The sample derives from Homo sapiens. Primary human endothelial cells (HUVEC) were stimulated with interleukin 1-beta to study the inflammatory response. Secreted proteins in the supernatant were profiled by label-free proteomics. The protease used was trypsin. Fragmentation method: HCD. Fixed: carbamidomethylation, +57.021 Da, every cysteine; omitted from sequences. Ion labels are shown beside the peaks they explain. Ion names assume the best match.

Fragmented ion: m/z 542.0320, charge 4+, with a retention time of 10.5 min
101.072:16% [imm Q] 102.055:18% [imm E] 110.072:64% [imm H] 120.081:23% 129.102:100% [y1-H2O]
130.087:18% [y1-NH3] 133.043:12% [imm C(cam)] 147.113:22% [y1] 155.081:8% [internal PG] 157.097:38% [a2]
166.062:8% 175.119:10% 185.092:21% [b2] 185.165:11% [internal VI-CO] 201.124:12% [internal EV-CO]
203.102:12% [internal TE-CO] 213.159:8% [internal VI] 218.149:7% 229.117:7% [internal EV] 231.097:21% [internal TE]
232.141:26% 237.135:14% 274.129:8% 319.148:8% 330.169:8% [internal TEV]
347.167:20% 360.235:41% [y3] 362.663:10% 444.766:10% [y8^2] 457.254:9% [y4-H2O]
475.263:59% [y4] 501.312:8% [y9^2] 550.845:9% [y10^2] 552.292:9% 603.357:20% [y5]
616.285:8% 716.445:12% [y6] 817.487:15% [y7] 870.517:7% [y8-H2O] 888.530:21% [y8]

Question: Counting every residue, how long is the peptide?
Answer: Its length is 20 residues.

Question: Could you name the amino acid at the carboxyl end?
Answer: Lysine [K].

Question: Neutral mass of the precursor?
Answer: In daltons, 2164.099, from (m/z − 1.00728) × 4.

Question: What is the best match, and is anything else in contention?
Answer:
  SPGPHCAQTEVIATLKN(+0.98)GRK - 99%

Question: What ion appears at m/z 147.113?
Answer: m/z 147.113, ion y1, the last residue (K), charge 1+.